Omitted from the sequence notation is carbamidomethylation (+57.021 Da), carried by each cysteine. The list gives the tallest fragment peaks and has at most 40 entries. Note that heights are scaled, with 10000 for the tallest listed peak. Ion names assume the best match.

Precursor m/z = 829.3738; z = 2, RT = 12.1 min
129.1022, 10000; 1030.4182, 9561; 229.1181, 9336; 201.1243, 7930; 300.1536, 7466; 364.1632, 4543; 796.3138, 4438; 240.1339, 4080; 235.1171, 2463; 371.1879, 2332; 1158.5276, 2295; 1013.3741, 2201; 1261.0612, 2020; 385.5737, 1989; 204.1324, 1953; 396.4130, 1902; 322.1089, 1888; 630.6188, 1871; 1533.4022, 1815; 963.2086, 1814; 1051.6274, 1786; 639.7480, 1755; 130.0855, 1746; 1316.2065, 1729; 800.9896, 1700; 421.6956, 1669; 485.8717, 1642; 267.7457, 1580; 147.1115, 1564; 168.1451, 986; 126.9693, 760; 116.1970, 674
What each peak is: 147.1115 (y1), 204.1324 (y2), 364.1632 (y3), 796.3138 (y7), 1030.4182 (y9), 1158.5276 (y10), 229.1181 (b2), 300.1536 (b3), 371.1879 (b4), 129.1022 (y1-H2O), 130.0855 (y1-NH3), 1013.3741 (y9-NH3), 201.1243 (a2), 235.1171 (internal PH)
Leading candidate: DLAAEKPHSCGQCGK
ID confidence: very strong, 99%
PTMs: only the fixed ones
Mass error: -1.1 ppm
Share of listed intensity explained: 68%
Bond coverage: 9 of 14
Measured neutral mass: 1656.733 Da

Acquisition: Recorded for this sample: run type: standard. Fragmentation: HCD. Material: synthetic peptides.